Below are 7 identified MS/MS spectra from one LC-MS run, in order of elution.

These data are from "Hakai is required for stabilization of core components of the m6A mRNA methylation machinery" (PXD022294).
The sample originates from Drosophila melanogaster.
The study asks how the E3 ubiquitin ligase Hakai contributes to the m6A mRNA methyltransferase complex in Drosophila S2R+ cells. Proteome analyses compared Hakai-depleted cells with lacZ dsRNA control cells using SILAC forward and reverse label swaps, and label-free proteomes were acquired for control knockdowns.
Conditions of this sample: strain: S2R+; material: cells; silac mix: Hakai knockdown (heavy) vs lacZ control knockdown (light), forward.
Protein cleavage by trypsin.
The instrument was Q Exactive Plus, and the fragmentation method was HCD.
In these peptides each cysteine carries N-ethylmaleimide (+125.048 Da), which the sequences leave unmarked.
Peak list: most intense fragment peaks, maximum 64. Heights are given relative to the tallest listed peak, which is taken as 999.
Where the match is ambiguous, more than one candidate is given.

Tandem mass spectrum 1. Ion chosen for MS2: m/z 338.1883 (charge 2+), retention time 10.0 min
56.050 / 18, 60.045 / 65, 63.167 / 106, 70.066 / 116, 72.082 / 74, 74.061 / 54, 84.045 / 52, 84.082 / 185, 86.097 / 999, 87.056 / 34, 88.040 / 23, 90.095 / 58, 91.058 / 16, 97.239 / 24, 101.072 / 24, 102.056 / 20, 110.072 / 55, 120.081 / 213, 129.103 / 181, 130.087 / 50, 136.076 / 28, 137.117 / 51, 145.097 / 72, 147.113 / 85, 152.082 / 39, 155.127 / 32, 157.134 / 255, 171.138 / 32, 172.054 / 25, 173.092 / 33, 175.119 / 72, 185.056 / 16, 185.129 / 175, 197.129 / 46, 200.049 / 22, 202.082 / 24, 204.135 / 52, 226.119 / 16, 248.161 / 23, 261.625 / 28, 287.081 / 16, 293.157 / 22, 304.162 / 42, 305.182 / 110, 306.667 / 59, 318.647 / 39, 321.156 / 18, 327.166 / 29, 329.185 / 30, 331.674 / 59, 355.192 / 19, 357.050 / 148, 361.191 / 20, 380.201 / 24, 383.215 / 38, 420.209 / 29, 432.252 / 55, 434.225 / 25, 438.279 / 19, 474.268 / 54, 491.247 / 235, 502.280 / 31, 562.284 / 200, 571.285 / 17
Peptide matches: {"LAADTGK": "very strong, 99%"}
Modifications: none; Precursor mass error: +3.2 ppm; From protein: ADP,ATP carrier protein (sesB, Q26365); Residues whose order the peaks leave open: none
Explained peaks:
y1	147.11
y2	204.14
y3	305.18
y4	420.21
y5	491.25
y6	562.28
b2	185.13
y1-H2O	129.10
y1-NH3	130.09
a2	157.13
prec-H2O(2+)	329.19
immonium T	74.06
immonium K-NH3	84.08
immonium L/I	86.10
immonium D	88.04

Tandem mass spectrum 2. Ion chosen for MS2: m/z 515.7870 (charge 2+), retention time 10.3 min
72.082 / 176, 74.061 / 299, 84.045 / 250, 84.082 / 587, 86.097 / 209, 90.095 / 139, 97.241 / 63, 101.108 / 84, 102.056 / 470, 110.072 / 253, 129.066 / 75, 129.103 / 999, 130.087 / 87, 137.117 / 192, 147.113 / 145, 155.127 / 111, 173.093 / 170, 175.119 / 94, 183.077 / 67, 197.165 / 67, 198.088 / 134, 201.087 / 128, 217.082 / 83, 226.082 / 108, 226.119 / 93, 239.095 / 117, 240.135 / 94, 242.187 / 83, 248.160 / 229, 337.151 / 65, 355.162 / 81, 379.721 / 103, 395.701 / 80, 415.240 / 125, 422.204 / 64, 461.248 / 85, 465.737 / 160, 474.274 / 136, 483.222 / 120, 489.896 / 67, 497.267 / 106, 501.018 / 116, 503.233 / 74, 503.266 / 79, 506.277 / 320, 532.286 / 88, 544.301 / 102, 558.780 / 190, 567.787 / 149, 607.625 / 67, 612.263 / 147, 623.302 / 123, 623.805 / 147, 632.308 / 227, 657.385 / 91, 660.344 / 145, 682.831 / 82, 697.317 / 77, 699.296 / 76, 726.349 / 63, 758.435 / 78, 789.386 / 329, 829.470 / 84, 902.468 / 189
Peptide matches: {"KLEQAASQR": "strong, 90%"}
Modifications: none; Precursor mass error: +2.7 ppm; From protein: Karst, isoform E (kst, A8JNJ6); Residues whose order the peaks leave open: A6-Q8
Explained peaks:
y1	175.12
y4	461.25
y5	532.29
y6	660.34
y7	789.39
y8	902.47
b2	242.19
a1	101.11
immonium E-H2O	84.05
immonium K-NH3	84.08
immonium L/I	86.10
immonium E	102.06

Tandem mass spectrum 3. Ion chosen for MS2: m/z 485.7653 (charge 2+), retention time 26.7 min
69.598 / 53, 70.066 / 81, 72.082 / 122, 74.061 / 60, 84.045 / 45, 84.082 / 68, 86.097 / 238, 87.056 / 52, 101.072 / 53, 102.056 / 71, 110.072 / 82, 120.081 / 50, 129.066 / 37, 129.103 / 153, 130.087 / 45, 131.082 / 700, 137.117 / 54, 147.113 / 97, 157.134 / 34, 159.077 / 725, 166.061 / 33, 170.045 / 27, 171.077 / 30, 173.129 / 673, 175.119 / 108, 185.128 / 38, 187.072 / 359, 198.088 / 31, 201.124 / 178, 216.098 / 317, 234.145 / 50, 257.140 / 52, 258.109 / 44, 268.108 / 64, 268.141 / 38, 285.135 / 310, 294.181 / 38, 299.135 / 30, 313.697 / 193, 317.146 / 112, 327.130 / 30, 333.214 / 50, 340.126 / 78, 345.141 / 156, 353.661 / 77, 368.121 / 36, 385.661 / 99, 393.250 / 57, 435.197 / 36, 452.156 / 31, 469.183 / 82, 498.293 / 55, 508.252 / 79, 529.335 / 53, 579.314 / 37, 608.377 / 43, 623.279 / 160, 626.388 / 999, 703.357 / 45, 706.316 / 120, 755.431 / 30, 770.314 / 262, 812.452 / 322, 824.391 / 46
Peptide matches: {"SAGEPPVVSK": "very strong, 99%"}
Modifications: none; Precursor mass error: +3.0 ppm; From protein: GH05942p (DmTOM1, Q9VSZ1); Residues whose order the peaks leave open: S1-A2, P6-V7
Explained peaks:
y1	147.11
y2	234.15
y3	333.21
y5	529.34
y6	626.39
y6(2+)	313.70
y7	755.43
y8	812.45
b2	159.08
b3	216.10
b4	345.14
y1-H2O	129.10
y1-NH3	130.09
y6-H2O	608.38
b3-H2O	198.09
b4-H2O	327.13
a2	131.08
a4	317.15
internal-AG-CO	101.07
internal-AG	129.07
internal-GE	187.07
internal-AGE	258.11
internal-PPV	294.18
internal-PPVV	393.25
immonium P	70.07
immonium V	72.08
immonium E-H2O	84.05
immonium K-NH3	84.08
immonium E	102.06

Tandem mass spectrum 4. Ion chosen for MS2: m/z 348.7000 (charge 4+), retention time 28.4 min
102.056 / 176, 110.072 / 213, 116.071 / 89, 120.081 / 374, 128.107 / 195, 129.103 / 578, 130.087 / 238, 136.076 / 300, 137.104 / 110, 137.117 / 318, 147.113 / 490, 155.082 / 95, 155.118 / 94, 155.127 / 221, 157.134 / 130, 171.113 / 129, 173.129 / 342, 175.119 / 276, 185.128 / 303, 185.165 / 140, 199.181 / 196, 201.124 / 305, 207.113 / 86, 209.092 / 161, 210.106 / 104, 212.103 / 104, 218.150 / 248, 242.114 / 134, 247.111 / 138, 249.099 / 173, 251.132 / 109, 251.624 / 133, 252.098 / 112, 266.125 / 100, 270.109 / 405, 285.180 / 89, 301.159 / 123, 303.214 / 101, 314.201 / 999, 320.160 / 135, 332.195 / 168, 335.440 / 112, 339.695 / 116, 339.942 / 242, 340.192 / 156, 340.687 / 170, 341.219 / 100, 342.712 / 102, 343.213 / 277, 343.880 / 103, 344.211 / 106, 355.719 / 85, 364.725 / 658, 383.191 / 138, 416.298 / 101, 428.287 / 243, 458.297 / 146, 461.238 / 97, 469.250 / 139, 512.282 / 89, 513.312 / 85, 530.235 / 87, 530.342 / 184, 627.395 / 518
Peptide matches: {"QHTPTVTPNLKR": "very strong, 99%"}
Modifications: none; Precursor mass error: +2.0 ppm; From protein: Host cell factor (Hcf, Q9V4C8); Residues whose order the peaks leave open: Q1-H2, P4-V6
Explained peaks:
y1	175.12
y2	303.21
y3	416.30
y4	530.34
y5	627.40
y5(2+)	314.20
y6(2+)	364.73
y9(2+)	513.31
b2	266.13
y6-H2O(2+)	355.72
b2-NH3	249.10
immonium H	110.07

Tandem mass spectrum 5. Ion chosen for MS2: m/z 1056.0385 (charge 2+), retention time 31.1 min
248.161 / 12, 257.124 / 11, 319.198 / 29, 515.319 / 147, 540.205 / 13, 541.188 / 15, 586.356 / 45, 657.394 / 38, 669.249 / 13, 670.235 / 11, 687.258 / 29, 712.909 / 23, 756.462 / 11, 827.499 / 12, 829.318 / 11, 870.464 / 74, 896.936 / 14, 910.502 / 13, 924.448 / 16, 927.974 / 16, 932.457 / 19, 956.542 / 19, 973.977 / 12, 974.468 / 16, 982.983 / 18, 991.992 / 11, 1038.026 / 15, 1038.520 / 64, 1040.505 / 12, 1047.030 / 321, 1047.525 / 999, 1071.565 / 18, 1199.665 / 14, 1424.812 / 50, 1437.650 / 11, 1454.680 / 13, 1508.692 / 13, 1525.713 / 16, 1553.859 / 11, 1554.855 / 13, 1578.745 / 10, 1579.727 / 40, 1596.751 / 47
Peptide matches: {"QQDGEEPKKDEAVAAPVATK": "very strong, 99%"}
Modifications: none; Precursor mass error: +3.9 ppm; From protein: Failed axon connections (fax, Q95RI5); Residues whose order the peaks leave open: G4-E5, P7-K8, P16-V17
Explained peaks:
y2	248.16
y3	319.20
y5	515.32
y6	586.36
y7	657.39
y8	756.46
y9	827.50
y10	956.54
y11	1071.57
y12	1199.67
y14	1424.81
y14(2+)	712.91
y15	1553.86
y17(2+)	870.46
y18(2+)	927.97
b2	257.12
b6	687.26
b9	1040.51
b13	1454.68
b14	1525.71
b15	1596.75
b17(2+)	896.94
b18(2+)	932.46
b19(2+)	982.98
b5-H2O	540.21
b5-NH3	541.19
b6-H2O	669.25
b6-NH3	670.24
b13-NH3	1437.65
b14-NH3	1508.69
b15-H2O	1578.75
b15-NH3	1579.73
b19-H2O(2+)	973.98
b19-NH3(2+)	974.47
prec-H2O(2+)	1047.03
prec-NH3(2+)	1047.53
y15 isotope	1554.86

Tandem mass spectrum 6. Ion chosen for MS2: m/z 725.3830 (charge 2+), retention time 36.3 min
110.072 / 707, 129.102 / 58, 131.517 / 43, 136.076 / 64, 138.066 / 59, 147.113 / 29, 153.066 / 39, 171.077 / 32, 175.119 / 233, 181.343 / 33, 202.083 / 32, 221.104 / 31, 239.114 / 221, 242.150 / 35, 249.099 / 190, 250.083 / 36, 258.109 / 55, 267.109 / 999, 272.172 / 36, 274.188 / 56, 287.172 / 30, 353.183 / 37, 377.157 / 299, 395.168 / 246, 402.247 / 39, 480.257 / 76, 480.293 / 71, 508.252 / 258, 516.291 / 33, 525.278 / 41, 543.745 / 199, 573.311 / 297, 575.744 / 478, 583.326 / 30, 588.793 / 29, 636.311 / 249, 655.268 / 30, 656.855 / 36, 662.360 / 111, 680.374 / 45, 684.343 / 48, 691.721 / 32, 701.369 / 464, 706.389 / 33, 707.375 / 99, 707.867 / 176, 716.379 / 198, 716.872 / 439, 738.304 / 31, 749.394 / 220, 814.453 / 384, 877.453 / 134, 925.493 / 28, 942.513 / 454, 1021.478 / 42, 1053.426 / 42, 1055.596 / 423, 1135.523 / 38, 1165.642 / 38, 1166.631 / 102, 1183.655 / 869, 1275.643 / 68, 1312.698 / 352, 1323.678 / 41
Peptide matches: {"HEQLQIQGNQVR": "very strong, 99%"}
Modifications: none; Precursor mass error: +2.1 ppm; From protein: Ligatin (eIF2D, Q9GU72); Residues whose order the peaks leave open: none
Explained peaks:
y1	175.12
y2	274.19
y3	402.25
y4	516.29
y5	573.31
y6	701.37
y7	814.45
y8	942.51
y9	1055.60
y10	1183.66
y11	1312.70
y11(2+)	656.86
b2	267.11
b3	395.17
b4	508.25
b5	636.31
b6	749.39
b7	877.45
b10(2+)	588.79
b11	1275.64
y6-NH3	684.34
y8-NH3	925.49
y10-NH3	1166.63
b2-H2O	249.10
b3-H2O	377.16
a2	239.11
a4	480.26
prec-H2O(2+)	716.38
prec-NH3(2+)	716.87
internal-QL	242.15
internal-EQ	258.11
immonium H	110.07

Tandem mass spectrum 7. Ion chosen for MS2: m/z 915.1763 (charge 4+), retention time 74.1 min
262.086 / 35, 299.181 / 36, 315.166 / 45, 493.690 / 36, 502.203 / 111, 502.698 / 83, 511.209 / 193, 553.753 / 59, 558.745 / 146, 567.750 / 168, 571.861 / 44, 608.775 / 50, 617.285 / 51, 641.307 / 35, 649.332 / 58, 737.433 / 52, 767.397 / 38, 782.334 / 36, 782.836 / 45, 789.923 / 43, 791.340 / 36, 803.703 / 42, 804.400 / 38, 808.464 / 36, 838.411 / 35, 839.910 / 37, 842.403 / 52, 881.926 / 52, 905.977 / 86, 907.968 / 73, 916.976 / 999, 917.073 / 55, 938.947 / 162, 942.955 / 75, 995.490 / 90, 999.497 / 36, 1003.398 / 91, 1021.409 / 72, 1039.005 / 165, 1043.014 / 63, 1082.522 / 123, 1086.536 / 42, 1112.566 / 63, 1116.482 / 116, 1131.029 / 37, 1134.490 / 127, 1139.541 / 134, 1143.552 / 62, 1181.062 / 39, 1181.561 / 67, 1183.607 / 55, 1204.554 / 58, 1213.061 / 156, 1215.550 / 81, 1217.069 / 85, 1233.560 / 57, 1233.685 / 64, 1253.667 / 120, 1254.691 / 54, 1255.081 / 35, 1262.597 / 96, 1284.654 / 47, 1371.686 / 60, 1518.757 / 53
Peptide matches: {"EPSHNNNNNIVM[+15.9949]NSSINSGM[+15.9949]THPISSLSPYQNK": "strong, 90%"}
Modifications: oxidation on M12 and oxidation on M20; Precursor mass error: +4.8 ppm; From protein: Replication protein A 70 kDa DNA-binding subunit (RPA1, Q24492); Residues whose order the peaks leave open: E1-N9, G19-S28, P29-K33
Explained peaks:
y5	649.33
y15(2+)	838.41
y16(2+)	881.93
y17(2+)	938.95
y18(2+)	995.49
y19(2+)	1039.01
y20(2+)	1082.52
y21(2+)	1139.54
y22(2+)	1213.06
y23(2+)	1262.60
b9	1021.41
b9(2+)	511.21
b10	1134.49
b10(2+)	567.75
b11	1233.56
b11(2+)	617.29
b14(2+)	791.34
y21-NH3(2+)	1131.03
y22-CH4SO(2+)	1181.06
y22-NH3(2+)	1204.55
b9-H2O	1003.40
b9-H2O(2+)	502.20
b9-NH3(2+)	502.70
b10-H2O	1116.48
b10-H2O(2+)	558.75
b11-H2O	1215.55
b11-NH3(2+)	608.78
b14-H2O(2+)	782.33
internal-M[+15.9949]N	262.09
internal-SIN	315.17
b14-H2O(2+) isotope	782.84
y22-CH4SO(2+) isotope	1181.56